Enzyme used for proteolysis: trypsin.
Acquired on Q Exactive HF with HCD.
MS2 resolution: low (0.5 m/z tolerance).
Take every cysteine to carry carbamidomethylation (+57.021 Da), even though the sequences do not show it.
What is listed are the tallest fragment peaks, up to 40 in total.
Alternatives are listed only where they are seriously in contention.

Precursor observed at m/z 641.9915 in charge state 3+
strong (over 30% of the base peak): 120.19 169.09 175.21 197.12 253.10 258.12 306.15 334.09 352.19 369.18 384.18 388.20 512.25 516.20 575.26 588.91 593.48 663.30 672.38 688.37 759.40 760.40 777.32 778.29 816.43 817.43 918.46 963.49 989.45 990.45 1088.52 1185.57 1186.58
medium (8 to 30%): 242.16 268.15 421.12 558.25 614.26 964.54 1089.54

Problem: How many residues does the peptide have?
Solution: 18 residues in total.

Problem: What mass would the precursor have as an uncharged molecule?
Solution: Applying (m/z − 1.00728) × 3 yields 1922.953 Da.

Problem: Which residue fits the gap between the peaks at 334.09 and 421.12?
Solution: Between the peaks lies a gap of 87.03, matching serine (S), for which the residue mass is 87.03.

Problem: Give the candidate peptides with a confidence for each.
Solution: M[+15.9949]WSIENIAFGSGGGLLQK
Certainty: 0.98

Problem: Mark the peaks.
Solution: 120.19 immonium F, 242.16 y4-H2O++, 306.15 a2, 334.09 b2, 388.20 y3, 421.12 b3, 516.20 b4-H2O, 558.25 y5, 663.30 b5, 672.38 y7, 759.40 y8, 777.32 b6, 778.29 b6 isotope, 816.43 y9, 963.49 y10, 964.54 y10 isotope

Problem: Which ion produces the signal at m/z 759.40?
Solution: The peak at m/z 759.40 comes from y8, that is, the last 8 residues (SGGGLLQK), charge 1+.